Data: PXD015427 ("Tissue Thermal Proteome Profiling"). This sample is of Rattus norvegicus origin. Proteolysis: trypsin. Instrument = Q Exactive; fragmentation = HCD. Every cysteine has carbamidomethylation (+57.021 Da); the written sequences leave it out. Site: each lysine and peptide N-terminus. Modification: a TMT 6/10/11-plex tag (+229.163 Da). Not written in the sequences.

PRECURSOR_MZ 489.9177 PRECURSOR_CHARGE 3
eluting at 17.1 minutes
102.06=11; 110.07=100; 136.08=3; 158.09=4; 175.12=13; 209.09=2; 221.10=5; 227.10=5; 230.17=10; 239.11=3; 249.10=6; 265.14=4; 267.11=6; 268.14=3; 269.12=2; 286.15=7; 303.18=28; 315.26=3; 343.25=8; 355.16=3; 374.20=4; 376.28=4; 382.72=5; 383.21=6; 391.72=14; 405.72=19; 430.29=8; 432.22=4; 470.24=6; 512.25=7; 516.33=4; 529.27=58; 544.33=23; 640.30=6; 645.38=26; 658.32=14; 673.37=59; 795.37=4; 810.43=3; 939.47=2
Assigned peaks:
  102.06 imm. E
  110.07 imm. H
  158.09 y1-NH3
  175.12 y1
  209.09 internal-EP-H2O
  227.10 internal-EP
  230.17 cleaved tag
  239.11 internal-EH-CO
  249.10 internal-EH-H2O
  265.14 y4(2+)
  267.11 internal-EH
  286.15 y2-NH3
  303.18 y2
  315.26 a1
  343.25 b1
  355.16 internal-PEQ
  405.72 b5(2+)
  430.29 b2
  432.22 y3
  470.24 b6(2+)
  512.25 y4-NH3
  516.33 a3
  529.27 y4
  544.33 b3
  640.30 y5-H2O
  645.38 a4
  658.32 y5
  673.37 b4
  795.37 y6
  810.43 b5
  939.47 b6
First choice: LSNEHEPEQR
Confidence in the match: secure
Mods: only the fixed ones
Monoisotopic mass: 1466.7317 Da
Matched intensity: 91%
Bonds covered: 9 of 9
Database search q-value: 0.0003
Protein: Lariat debranching enzyme (Dbr1, A6I2E0)
Residues: 514-523
Protein's organism: Rattus norvegicus
Observed mass: 1466.731 Da
Residues whose order the peaks leave open: none